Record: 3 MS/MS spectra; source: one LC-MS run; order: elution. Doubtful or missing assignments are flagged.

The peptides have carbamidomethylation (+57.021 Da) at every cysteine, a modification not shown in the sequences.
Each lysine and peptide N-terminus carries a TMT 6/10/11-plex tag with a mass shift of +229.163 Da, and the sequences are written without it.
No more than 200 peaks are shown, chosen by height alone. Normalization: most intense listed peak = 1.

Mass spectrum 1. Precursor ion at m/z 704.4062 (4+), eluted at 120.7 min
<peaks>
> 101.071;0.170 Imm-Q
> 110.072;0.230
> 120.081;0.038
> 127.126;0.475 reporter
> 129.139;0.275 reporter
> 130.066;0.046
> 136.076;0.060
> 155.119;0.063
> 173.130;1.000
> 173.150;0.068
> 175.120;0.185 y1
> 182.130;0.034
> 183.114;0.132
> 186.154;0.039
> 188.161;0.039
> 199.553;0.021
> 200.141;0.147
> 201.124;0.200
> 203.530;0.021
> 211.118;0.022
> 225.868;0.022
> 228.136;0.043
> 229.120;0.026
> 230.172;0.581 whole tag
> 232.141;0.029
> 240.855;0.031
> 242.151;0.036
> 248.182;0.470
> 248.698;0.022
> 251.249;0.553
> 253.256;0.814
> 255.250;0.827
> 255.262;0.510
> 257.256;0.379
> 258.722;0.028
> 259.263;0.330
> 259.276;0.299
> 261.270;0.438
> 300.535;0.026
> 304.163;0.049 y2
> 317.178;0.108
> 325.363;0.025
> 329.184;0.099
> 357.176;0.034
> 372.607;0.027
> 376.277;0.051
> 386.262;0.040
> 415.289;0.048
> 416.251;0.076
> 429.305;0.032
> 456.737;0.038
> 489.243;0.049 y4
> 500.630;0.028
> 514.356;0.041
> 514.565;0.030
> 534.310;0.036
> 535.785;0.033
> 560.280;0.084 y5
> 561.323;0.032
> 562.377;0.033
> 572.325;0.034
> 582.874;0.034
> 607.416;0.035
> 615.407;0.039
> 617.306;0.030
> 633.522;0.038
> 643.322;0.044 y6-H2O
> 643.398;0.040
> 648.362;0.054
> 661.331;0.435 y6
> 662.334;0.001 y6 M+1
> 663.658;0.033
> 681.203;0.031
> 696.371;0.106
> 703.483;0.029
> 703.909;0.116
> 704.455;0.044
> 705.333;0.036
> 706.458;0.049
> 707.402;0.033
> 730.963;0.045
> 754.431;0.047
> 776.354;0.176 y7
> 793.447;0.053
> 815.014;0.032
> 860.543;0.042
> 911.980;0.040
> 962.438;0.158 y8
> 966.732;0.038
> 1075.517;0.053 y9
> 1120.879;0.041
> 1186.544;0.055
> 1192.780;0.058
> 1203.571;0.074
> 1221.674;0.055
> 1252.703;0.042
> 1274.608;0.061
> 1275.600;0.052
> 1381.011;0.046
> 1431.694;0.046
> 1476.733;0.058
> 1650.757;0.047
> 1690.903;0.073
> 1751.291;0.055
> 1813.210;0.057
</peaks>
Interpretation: TLQVEGNRAKLAIWDTAGQER (confidence 90%)
Modifications: only the fixed ones
Precursor mass error: +14.3 ppm
Cleavages seen: 8 of 20

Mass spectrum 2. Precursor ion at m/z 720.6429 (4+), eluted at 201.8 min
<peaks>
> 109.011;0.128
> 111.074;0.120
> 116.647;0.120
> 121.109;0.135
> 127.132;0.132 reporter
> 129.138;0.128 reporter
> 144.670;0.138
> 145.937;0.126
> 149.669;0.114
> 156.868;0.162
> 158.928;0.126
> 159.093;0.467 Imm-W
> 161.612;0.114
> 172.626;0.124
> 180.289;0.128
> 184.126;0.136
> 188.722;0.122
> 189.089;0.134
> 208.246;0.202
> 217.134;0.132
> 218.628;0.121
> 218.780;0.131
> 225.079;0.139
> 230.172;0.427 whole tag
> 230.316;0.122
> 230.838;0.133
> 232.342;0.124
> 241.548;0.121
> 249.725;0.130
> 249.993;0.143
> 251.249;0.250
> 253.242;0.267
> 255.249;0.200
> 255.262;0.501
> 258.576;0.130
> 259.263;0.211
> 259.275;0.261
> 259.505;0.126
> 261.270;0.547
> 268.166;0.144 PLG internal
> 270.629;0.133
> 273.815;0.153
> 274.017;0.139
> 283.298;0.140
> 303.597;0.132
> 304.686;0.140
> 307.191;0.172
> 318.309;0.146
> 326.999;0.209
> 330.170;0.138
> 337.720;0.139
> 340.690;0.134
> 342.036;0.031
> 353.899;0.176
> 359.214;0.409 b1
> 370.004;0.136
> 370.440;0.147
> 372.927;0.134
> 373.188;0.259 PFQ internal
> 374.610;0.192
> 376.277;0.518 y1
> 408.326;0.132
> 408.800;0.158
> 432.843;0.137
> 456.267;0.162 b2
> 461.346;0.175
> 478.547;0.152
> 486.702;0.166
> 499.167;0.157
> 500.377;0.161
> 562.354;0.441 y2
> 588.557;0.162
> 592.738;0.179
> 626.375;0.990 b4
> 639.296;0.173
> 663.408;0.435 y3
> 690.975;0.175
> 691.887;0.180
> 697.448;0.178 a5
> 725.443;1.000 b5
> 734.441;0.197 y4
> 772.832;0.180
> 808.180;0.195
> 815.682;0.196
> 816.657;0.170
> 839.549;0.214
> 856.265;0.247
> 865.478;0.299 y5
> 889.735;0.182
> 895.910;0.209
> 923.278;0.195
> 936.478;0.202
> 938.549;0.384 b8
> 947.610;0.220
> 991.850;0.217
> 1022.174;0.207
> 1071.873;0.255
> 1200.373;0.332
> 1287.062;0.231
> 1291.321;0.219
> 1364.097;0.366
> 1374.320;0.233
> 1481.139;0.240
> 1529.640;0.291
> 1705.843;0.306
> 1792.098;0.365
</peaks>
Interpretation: EPLGVVGGIGAWNYPFQMATWK (confidence 90%)
Modifications: only the fixed ones
Precursor mass error: +6.2 ppm
Cleavages seen: 10 of 21

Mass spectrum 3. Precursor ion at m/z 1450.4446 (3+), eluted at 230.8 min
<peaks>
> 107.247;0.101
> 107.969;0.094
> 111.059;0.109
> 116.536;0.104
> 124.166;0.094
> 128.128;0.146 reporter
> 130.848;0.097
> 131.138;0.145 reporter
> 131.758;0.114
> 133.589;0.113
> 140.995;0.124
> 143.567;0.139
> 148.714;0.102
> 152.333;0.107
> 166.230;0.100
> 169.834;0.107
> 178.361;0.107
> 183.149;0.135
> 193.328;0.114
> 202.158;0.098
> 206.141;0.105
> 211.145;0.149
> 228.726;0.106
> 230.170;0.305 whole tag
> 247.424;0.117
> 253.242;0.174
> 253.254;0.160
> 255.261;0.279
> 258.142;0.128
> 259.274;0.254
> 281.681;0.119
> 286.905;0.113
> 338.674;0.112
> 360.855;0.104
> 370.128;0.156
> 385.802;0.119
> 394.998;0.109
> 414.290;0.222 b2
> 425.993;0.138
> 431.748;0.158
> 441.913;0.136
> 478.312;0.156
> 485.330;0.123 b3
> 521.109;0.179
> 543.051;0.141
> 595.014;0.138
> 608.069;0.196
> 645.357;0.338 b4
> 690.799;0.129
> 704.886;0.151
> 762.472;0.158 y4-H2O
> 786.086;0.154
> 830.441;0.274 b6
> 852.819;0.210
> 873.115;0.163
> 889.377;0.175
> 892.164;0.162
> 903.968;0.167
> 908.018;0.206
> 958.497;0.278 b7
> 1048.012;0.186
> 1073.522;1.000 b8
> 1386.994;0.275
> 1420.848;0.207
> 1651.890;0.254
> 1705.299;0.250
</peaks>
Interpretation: IAACANQDPLLPTTGLIPLFGIDVWEHAYYLQYK (confidence 60%) or other (confidence 40%)

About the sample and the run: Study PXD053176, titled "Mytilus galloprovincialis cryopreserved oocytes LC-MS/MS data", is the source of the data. The sample was sourced from Mytilus galloprovincialis. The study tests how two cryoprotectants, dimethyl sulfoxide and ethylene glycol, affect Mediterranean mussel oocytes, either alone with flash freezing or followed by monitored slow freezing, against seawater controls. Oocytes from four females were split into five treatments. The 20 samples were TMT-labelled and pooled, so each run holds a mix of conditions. Protein extraction, acetone precipitation, TCEP reduction, iodoacetamide alkylation, trypsin digestion, TMT10plex labelling, multiplexing and pre-fractionation into 8 fractions; LC-ESI-MS/MS on an LTQ Orbitrap Elite. Sample details: material: oocytes; multiplexed conditions: seawater control, DMSO 1.5 M, ethylene glycol 1.5 M, each cryoprotectant with flash freezing or monitored slow freezing; fraction: 8. Digest: trypsin. Measured on LTQ Orbitrap Elite.